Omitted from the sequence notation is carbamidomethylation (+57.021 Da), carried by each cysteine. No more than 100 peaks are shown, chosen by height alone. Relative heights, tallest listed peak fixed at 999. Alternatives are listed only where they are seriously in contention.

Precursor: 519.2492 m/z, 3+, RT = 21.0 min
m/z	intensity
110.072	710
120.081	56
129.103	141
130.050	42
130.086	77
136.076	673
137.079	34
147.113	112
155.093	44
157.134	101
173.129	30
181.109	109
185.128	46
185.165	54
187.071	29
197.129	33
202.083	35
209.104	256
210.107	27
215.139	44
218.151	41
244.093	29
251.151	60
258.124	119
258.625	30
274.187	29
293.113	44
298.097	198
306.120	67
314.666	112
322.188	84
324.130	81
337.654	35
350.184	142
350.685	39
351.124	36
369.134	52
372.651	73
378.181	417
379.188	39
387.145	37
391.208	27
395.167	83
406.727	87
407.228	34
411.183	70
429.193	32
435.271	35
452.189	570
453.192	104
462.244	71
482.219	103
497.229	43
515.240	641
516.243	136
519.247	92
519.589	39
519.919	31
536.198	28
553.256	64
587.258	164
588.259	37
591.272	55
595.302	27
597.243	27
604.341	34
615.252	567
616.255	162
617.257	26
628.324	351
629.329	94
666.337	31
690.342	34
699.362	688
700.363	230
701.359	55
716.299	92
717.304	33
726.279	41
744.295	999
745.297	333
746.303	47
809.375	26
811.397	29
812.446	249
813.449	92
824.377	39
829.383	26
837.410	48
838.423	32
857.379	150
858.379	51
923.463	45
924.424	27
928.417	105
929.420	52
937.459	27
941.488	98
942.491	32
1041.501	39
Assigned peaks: b7+ = 744.295; imm(H) = 110.072; y6+ = 699.362; imm(Y) = 136.076; y4+ = 515.240; b5+ = 452.189; b6+ = 615.252; y3+ = 378.181; y5+ = 628.324; b7+ M+1 = 745.297; b2+ = 209.104; y7+ = 812.446; y6+ M+1 = 700.363; int(HC) = 298.097; a6+ = 587.258; b6+ M+1 = 616.255; b8+ = 857.379; y6++ = 350.184; y1-H2O+ = 129.103; y4+ M+1 = 516.243; y4++ = 258.124; y1+ = 147.113; y5++ = 314.666; a2+ = 181.109; b9+ = 928.417; b5+ M+1 = 453.192; int(AIHC) = 482.219; int(IA-CO) = 157.134; y8+ = 941.488; y5+ M+1 = 629.329; parent+++ = 519.247; y7+ M+1 = 813.449; a7+ = 716.299; y7++ = 406.727; int(AIH) = 322.188; b4+ = 395.167; b3+ = 324.130; y1-NH3+ = 130.086; b7++ = 372.651; y8-H2O++ = 462.244; int(IHC) = 411.183; b3-H2O+ = 306.120; int(IH) = 251.151; y6+ M+2 = 701.359; b9+ M+1 = 929.420; int(HCA) = 369.134; b8+ M+1 = 858.379; b7+ M+2 = 746.303; int(IA) = 185.128; int(YE) = 293.113; y4-H2O+ = 497.229; y2+ = 218.151; b7-H2O+ = 726.279; parent+++ M+1 = 519.589; b10+ = 1041.501; y6++ M+1 = 350.685; y3+ M+1 = 379.188; a6+ M+1 = 588.259; int(IAIH) = 435.271; imm(Y) M+1 = 137.079; y7++ M+1 = 407.228; a7+ M+1 = 717.304; b8++ = 429.193; y8+ M+1 = 942.491; parent+++ M+2 = 519.919; y4++ M+1 = 258.625; int(DAG) = 244.093; int(AD) = 187.071; b6-H2O+ = 597.243; b2+ M+1 = 210.107; a8+ = 829.383; b6+ M+2 = 617.257
Rank 1: HADAGYEIAIHCAK - confident, 99%
Modified residues: only the fixed ones
Monoisotopic mass: 1554.7249 Da
Error: +0.6 ppm
Cleavages seen: 12 of 13
Protein match: Urocanate hydratase (hutU, Q7N295)
Taxon: Photorhabdus laumondii
Order taken from the database: H1-A2

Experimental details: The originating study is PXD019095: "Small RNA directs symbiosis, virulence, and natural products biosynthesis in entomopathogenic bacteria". Taxon: Photorhabdus laumondii. The proteins underwent trypsin digestion. The measurements were made on Q Exactive.